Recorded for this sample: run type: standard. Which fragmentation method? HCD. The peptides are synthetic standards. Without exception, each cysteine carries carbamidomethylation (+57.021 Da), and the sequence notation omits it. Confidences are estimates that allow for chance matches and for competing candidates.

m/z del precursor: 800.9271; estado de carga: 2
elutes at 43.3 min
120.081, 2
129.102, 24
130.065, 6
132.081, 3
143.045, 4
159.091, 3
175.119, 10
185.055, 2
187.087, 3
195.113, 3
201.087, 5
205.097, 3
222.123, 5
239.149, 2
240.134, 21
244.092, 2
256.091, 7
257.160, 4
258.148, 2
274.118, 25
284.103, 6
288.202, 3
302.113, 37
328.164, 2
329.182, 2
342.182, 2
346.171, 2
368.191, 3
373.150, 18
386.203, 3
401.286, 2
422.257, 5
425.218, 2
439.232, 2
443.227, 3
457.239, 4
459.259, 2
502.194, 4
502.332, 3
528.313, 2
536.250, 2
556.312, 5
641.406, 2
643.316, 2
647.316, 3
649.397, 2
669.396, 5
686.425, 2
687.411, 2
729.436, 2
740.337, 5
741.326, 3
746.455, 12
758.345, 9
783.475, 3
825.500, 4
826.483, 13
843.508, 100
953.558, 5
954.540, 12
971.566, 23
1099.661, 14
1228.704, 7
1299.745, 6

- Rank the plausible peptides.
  {"DWAEKQPPFTLIR": "99%"}

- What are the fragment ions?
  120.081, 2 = Imm-F
129.102, 24 = n/a
130.065, 6 = n/a
132.081, 3 = n/a
143.045, 4 = n/a
159.091, 3 = Imm-W
175.119, 10 = y1
185.055, 2 = n/a
187.087, 3 = n/a
195.113, 3 = PP internal
201.087, 5 = AE internal
205.097, 3 = n/a
222.123, 5 = n/a
239.149, 2 = n/a
240.134, 21 = n/a
244.092, 2 = n/a
256.091, 7 = n/a
257.160, 4 = KQ internal
258.148, 2 = n/a
274.118, 25 = a2
284.103, 6 = b2-H2O
288.202, 3 = y2
302.113, 37 = b2
328.164, 2 = n/a
329.182, 2 = AEK internal
342.182, 2 = PPF internal
346.171, 2 = n/a
368.191, 3 = EKQ-H2O internal
373.150, 18 = b3
386.203, 3 = EKQ internal
401.286, 2 = y3
422.257, 5 = y7^2
425.218, 2 = n/a
439.232, 2 = n/a
443.227, 3 = PPFT internal
457.239, 4 = AEKQ internal
459.259, 2 = PFTL internal
502.194, 4 = b4
502.332, 3 = y4
528.313, 2 = n/a
536.250, 2 = n/a
556.312, 5 = PPFTL internal
641.406, 2 = n/a
643.316, 2 = n/a
647.316, 3 = n/a
649.397, 2 = y5
669.396, 5 = PPFTLI internal
686.425, 2 = n/a
687.411, 2 = n/a
729.436, 2 = n/a
740.337, 5 = b6-H2O
741.326, 3 = b6-NH3
746.455, 12 = y6
758.345, 9 = b6
783.475, 3 = n/a
825.500, 4 = y7-H2O
826.483, 13 = y7-NH3
843.508, 100 = y7
953.558, 5 = y8-H2O
954.540, 12 = y8-NH3
971.566, 23 = y8
1099.661, 14 = y9
1228.704, 7 = y10
1299.745, 6 = y11

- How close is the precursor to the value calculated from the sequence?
  The expected m/z is 800.9277, making the error -0.8 ppm.

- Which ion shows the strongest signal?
  m/z 843.508 = y7; the last 7 residues (PPFTLIR), charge 1+.

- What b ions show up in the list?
  b2, b3, b4 and b6.